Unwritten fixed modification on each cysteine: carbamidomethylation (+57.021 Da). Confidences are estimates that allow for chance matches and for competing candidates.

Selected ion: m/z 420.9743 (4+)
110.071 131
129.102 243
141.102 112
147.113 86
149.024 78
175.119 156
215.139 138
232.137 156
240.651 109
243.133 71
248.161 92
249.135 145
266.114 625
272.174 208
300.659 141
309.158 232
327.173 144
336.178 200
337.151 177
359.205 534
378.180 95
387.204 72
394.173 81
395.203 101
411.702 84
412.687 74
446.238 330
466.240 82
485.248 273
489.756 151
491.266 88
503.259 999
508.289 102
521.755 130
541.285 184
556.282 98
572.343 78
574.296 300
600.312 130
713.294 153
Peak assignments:
147.113	y1 +K
248.161	y2 +T
387.204	y6^2
466.240	y8^2 +AS
395.203	b3 +KHE
508.289	b4 +I
129.102	y1-18
572.343	y5-64
521.755	y9-18^2
249.135	b2-17
378.180	b3-17
491.266	b4-17
446.238	b8-17^2
110.071	Imm-H
ID: KHEILEASHM[Oxidation]IQTK (fairly confident)
Elemental formula: C72H121N21O23S
Theoretical neutral mass: 1679.8665 Da
Precursor mass error: +1.0 ppm
Cleavages seen: 6 of 13
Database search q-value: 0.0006
Protein: Progesterone-induced-blocking factor 1 (PIBF1, Q8WXW3)
Species: Homo sapiens
Measured neutral mass: 1679.868 Da
Order not fixed by the main ion series: K1-E3, L5-E6, A7-S8, H9-Q12

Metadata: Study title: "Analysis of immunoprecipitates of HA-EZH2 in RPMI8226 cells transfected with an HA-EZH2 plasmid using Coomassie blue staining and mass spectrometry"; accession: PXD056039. Sample: Homo sapiens. Experimental condition: strain: RPMI8226; material: myeloma cell line immunoprecipitate; genotype: transfected with HA-EZH2 plasmid; treatment: anti-HA immunoprecipitation (bait HA-EZH2); extract: anti-HA immunoprecipitate, SDS-PAGE gel band, trypsin digest. Protease used: trypsin. The instrument in this experiment was LTQ Orbitrap; ions were fragmented by HCD.